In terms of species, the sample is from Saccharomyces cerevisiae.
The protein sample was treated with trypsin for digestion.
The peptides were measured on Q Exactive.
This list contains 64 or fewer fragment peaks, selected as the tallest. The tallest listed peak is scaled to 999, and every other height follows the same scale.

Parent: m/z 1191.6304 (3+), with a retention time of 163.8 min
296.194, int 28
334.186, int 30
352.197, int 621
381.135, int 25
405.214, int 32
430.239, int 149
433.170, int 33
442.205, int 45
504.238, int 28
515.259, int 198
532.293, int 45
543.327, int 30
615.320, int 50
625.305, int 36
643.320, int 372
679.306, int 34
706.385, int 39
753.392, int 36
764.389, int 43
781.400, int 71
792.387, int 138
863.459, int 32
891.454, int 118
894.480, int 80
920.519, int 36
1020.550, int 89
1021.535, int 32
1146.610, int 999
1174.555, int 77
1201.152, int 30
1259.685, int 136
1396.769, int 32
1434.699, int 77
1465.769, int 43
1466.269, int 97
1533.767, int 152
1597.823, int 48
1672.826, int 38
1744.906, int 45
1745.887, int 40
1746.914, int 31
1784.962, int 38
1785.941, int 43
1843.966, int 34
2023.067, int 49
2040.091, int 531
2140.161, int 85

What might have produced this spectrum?
THLYQPGDYVFLVPVVFSNHIPETIYLPSAR
Conf.: good, 90%

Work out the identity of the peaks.
internal VPV	296.194
b3-H2O+	334.186
b3+	352.197
internal LYQ	405.214
y4+	430.239
internal PGDY	433.170
b4+	515.259
y5+	543.327
a5+	615.320
b5-H2O+	625.305
b5+	643.320
internal PGDYVF	679.306
y6+	706.385
y8+	920.519
y18++	1020.550
y10+	1146.610
b10+	1174.555
y11+	1259.685
y12+	1396.769
b12+	1434.699
y26++	1465.769
y26++ isotope	1466.269
b13+	1533.767
y14+	1597.823
y15+	1744.906
y16+	1843.966
y18-NH3+	2023.067
y18+	2040.091